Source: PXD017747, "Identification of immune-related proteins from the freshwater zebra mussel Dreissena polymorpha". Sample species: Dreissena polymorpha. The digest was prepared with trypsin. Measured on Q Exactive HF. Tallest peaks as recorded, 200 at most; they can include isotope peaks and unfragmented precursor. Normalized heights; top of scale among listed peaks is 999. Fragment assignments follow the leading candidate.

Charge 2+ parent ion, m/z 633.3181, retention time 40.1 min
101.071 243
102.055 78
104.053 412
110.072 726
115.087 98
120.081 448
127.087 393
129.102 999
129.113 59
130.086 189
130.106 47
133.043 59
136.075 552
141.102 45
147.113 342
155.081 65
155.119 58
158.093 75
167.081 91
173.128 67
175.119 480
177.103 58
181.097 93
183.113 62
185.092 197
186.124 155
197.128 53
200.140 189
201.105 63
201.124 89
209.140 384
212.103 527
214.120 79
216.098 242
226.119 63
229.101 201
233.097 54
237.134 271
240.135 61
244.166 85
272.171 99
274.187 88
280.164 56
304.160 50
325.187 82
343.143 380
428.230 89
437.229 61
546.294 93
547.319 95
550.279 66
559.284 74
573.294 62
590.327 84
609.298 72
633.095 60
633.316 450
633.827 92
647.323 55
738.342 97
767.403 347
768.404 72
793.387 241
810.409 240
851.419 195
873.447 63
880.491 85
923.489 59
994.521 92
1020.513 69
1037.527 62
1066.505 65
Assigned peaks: imm(M) 104.053 | y1-18 129.102 | y1-17 130.086 | y1-18 isotope 130.106 | imm(Y) 136.075 | y1 147.113 | a2 201.105 | b2 229.101 | int(PNI) 325.187 | b3 343.143 | y10-17^2 559.284 | y5-17 573.294 | y5 590.327 | precursor^2 633.316 | y7-17 793.387 | y7 810.409 | y8 923.489 | y9-17 1020.513 | y9 1037.527
Best hit: MPNIGYGTNK[Carbamyl]K
Certainty: 0.85
Modified residues: carbamylation on K10 | Formula: C54H88N16O17S | Monoisotopic mass: 1264.6234 Da | Precursor error: -1.4 ppm | Share of listed intensity explained: 38% | Bond coverage: 5 of 10 | Protein match: 60S ribosomal protein L32 (DPMN_000925, A0A9D4MJ77) | Position in protein: 55-65 | Protein's organism: Dreissena polymorpha | Observed mass: 1264.622 Da